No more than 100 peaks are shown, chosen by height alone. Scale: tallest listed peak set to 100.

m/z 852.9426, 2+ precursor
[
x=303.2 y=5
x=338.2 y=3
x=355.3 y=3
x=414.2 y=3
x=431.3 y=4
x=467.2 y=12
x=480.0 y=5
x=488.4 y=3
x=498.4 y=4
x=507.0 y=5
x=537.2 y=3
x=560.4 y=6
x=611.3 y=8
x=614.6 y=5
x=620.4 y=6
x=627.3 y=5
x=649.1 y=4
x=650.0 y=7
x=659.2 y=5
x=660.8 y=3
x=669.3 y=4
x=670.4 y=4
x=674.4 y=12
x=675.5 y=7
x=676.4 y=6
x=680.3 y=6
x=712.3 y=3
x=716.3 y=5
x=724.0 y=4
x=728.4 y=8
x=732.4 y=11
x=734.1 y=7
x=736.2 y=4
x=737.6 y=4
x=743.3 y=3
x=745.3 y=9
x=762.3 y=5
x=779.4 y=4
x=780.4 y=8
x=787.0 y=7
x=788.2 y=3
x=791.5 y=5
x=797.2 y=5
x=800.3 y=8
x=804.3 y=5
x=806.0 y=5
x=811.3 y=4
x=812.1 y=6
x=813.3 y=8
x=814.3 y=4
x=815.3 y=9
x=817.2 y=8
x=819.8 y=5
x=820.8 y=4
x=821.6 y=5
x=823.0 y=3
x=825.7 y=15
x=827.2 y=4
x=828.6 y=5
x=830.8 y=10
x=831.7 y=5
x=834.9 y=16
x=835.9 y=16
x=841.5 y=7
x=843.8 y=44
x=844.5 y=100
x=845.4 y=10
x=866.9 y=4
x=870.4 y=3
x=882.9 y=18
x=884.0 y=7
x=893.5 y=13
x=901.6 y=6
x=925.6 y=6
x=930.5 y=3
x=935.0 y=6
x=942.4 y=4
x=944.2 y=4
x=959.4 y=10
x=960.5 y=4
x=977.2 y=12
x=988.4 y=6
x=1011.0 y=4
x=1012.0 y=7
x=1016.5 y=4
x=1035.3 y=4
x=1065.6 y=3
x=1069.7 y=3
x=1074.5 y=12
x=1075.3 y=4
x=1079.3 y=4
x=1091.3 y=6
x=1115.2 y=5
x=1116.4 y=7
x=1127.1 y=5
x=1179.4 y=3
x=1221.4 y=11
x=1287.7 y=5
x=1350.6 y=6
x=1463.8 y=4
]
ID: QLLEFDDVANEQRK (prob. 99%)
Modifications: none | Molecular formula: C73H117N21O26 | Theoretical neutral mass: 1703.8479 Da | Backbone bonds with an ion: 11 of 13 | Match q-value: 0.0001 | Precursor neutral mass: 1703.871 Da | Order taken from the database: Q1-L2, R13-K14
Fragment assignments:
303.2	y2
431.3	y3
560.4	y4
674.4	y5
745.3	y6
844.5	y7
959.4	y8
1074.5	y9
1221.4	y10
1350.6	y11
1463.8	y12
732.4	y12++
355.3	b3
338.2	b3-NH3
467.2	b4-NH3
728.4	b6-H2O or y6-NH3
843.8	parent-H2O++
675.5	y5 13C
845.4	y7 13C
1075.3	y9 13C

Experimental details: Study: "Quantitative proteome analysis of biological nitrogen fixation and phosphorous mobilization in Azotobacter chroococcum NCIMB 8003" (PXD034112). Sample conditions: organism: Azotobacter chroococcum; strain: NCIMB 8003; material: cells. The peptides result from digestion with trypsin. Measured on Orbitrap Fusion (CID). Expect fragment mass errors of up to 0.5 m/z.